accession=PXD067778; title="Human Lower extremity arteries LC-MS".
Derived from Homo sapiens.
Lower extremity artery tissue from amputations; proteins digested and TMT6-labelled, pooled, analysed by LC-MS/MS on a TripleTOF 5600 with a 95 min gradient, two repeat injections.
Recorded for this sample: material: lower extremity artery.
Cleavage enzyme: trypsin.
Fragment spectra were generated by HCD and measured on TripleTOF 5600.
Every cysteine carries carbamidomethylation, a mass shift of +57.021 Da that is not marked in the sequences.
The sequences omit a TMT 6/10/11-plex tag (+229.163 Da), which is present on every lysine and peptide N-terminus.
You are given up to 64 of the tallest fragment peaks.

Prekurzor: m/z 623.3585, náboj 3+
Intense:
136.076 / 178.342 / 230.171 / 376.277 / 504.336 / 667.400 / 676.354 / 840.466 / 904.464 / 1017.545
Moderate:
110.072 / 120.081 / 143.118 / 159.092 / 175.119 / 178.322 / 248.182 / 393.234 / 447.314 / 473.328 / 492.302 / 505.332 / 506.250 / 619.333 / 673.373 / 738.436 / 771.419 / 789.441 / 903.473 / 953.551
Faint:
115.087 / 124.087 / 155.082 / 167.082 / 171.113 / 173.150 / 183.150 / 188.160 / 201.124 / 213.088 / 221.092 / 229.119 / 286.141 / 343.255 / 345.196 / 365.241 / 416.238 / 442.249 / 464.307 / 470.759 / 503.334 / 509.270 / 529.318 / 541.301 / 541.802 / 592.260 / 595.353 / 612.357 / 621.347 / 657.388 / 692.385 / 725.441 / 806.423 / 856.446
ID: M(ox)ELGIDLLAYGAK - secure, 99%
Modified residues: oxidation on M1
Elemental formula: C79[13C]8H144N16[15N]2O24S
Monoisotopic mass: 1867.0531 Da
Backbone bonds with an ion: 11 of 12
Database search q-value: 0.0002
Protein: Myozenin-1 (MYOZ1, Q9NP98)
Taxon: Homo sapiens
Annotation:
230.171,intact tag
904.464,b6
504.336,y3
840.466,b6-CH4SO
376.277,y1
136.076,imm Y
676.354,b4
667.400,y4
1017.545,b7
447.314,y2
738.436,y5
619.333,b3
953.551,b7-CH4SO
506.250,b2
789.441,b5
143.118,internal LG-CO
612.357,b4-CH4SO
229.119,internal ID
286.141,internal GID
442.249,b2-CH4SO
201.124,internal ID-CO
221.092,internal YG
725.441,b5-CH4SO
171.113,internal LG